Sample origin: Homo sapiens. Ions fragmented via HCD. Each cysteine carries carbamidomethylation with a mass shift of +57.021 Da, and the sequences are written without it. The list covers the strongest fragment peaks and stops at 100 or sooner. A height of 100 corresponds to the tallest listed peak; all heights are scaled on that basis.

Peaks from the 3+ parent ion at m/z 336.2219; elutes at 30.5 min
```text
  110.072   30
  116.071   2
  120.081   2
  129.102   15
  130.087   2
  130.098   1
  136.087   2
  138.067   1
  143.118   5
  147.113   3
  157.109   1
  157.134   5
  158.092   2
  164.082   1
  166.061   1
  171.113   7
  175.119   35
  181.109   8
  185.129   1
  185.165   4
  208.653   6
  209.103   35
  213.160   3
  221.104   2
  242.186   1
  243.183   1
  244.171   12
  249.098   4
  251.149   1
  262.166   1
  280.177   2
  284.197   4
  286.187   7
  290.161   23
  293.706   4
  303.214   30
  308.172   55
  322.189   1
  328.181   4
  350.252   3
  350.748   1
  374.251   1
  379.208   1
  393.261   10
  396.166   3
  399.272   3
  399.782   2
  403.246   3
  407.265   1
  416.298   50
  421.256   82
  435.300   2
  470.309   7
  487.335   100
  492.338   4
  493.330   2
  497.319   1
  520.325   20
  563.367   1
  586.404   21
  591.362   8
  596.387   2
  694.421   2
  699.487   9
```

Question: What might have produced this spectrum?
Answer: HAVLVALKR 99%

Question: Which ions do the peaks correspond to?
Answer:
y1	175.119
y2	303.214
y3	416.298
y3++	208.653
y4	487.335
y4++	244.171
y5	586.404
y5++	293.706
y6	699.487
y6++	350.252
y7++	399.782
y8++	435.300
b2	209.103
b3	308.172
b4	421.256
b5	520.325
b6	591.362
y1-H2O	157.109
y1-NH3	158.092
y2-NH3	286.187
y3-NH3	399.272
y4-NH3	470.309
b3-H2O	290.161
b4-H2O	403.246
a2	181.109
a3	280.177
a4	393.261
a6	563.367
int AV-CO	143.118
int AL-CO	157.134
int AV	171.113
int AL	185.129
int VL-CO	185.165
int VL	213.160
int LK	242.186
int AVL	284.197
immonium H	110.072

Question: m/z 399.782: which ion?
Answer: m/z 399.782 is labelled y7++, which refers to the last 7 residues (VLVALKR), charge 2+.

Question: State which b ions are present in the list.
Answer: b2, b3, b4, b5 and b6.

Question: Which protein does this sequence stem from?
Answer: Proteasome subunit alpha type-1 (PSMA1, P25786), residues 43 to 51.